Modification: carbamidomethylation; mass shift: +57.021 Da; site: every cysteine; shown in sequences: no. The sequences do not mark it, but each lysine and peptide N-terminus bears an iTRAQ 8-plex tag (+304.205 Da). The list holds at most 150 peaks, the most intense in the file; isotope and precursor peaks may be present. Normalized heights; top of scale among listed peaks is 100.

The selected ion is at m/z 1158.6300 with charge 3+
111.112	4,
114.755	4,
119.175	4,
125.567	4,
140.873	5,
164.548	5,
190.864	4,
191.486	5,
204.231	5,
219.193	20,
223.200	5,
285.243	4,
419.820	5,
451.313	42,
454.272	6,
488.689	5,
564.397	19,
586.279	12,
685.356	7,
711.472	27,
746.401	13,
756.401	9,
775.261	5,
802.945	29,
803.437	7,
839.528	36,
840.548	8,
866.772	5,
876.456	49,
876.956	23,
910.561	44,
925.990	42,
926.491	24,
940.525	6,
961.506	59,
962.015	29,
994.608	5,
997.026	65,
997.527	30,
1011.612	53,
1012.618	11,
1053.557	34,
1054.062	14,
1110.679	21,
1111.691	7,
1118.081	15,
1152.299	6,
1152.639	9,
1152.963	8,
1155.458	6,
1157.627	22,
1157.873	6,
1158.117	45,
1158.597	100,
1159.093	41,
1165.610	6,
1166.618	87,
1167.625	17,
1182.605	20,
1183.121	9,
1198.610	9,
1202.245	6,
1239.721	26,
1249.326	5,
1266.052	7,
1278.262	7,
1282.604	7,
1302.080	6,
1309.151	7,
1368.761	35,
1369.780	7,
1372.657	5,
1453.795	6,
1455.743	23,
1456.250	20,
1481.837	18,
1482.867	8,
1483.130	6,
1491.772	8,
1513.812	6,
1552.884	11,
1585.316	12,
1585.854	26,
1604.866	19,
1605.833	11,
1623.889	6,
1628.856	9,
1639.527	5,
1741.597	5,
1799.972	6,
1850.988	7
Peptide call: EVLDEYLPDLIM(+15.99)VAALEEVTAQFLK [99%]
Modified residues: oxidation on M12
Elemental formula: C145[13C]14H257N33[15N]2O48S
Theoretical neutral mass: 3472.8876 Da
Precursor error: -5.6 ppm
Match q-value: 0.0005
Protein: Bromo domain-containing protein (PHATRDRAFT_44609, B7FUN5)
Neutral mass: 3472.868 Da
Order not shown by the fragments: E1-L7, P8-L10, M12-V13
Peak assignments: 451.31 y1 | 564.40 y2 | 711.47 y3 | 839.53 y4 | 910.56 y5 | 1011.61 y6 | 1110.68 y7 | 1239.72 y8 | 1368.76 y9 | 1481.84 y10 | 1552.88 y11 | 1166.62 b7 | 1491.77 b10 | 1604.87 b11 | 1850.99 b13 | 685.36 internal PDLIM(+15.99)V | 1012.62 y6 isotope | 1111.69 y7 isotope | 1167.63 b7 isotope

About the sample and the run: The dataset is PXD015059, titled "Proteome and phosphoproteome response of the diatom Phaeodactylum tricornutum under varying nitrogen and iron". Organism of origin: Phaeodactylum tricornutum. Sample details: material: cells. Enzyme used for proteolysis: trypsin. MS used: LTQ Orbitrap Velos.